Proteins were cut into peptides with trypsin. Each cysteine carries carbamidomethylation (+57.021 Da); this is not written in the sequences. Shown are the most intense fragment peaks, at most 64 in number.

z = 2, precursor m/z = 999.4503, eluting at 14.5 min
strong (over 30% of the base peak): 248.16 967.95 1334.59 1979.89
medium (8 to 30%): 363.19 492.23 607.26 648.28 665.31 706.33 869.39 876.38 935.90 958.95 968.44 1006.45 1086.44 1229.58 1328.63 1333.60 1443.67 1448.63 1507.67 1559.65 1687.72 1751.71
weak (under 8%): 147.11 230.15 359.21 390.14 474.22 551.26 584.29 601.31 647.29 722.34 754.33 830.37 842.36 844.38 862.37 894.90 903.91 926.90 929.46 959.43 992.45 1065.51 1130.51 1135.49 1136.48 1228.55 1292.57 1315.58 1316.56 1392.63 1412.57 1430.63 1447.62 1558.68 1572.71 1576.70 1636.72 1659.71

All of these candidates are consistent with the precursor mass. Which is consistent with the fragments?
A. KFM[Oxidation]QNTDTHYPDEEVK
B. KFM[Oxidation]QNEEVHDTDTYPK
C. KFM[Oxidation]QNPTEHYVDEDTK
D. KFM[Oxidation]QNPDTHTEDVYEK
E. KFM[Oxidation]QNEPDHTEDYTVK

The answer is KFM[Oxidation]QNPTEHYVDEDTK, option C.

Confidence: 99%
Fragment annotation: y2 (248.16), y11 (1333.60), y4 (492.23), y5 (607.26), y8 (1006.45), y7 (869.39), y6 (706.33), b5 (665.31), y12 M+1 (1448.63), b5-NH3 (648.28), y3 (363.19), y11-NH3 (1316.56), y12 (1447.62), y15-NH3 2+ (926.90), y1 (147.11), b9-CH4SO (1065.51), y2-H2O (230.15), b8 (992.45), b10 (1292.57), b4 (551.26), y4-H2O (474.22), b5-CH4SO (601.31), b5-H2O (647.29), y13-NH3 (1558.68), y11-H2O (1315.58), y12-NH3 (1430.63), int(M[Oxidation]QN) (390.14), y9 (1135.49)